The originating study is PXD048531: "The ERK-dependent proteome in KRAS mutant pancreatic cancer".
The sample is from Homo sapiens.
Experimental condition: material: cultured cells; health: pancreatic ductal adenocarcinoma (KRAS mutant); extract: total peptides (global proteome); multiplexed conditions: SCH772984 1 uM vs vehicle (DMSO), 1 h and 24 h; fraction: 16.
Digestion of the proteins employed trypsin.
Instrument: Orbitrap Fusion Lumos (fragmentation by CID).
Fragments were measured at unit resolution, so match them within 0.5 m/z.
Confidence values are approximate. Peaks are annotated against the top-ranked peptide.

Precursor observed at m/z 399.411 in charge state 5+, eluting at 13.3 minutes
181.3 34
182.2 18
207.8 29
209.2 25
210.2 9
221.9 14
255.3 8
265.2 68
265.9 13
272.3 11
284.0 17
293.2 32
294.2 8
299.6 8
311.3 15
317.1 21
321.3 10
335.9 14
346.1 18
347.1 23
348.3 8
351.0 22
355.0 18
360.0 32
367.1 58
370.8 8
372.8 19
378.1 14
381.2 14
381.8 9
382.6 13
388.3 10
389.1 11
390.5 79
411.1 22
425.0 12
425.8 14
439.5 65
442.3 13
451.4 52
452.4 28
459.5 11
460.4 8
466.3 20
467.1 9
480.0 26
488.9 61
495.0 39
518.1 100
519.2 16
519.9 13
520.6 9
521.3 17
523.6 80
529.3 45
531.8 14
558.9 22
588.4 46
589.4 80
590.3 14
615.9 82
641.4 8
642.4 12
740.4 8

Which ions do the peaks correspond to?
272.3 is y2 | 529.3 is y4 | 265.2 is y4^2 | 466.3 is y8^2 | 495.0 is y9^2 | 523.6 is y10^2 | 558.9 is y11^2 | 518.1 is y15^3 | 442.3 is b1 | 221.9 is b1^2 | 641.4 is b3 | 321.3 is b3^2 | 740.4 is b4 | 370.8 is b4^2 | 439.5 is b5^2 | 531.8 is b8^2 | 615.9 is b10^2 | 255.3 is y2-NH3

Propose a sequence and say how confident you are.
(tmtpro)-HAQVHAGGPAPHPC(cam)PR
Certainty: confident

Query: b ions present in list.
b1, b3, b4, b5, b8 and b10.

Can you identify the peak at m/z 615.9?
The peak at m/z 615.9 is the ion b10^2, which here means the first 10 residues (HAQVHAGGPA), charge 2+.

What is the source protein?
Zinc finger protein 579 (ZNF579, Q8NAF0), residues 430 to 445.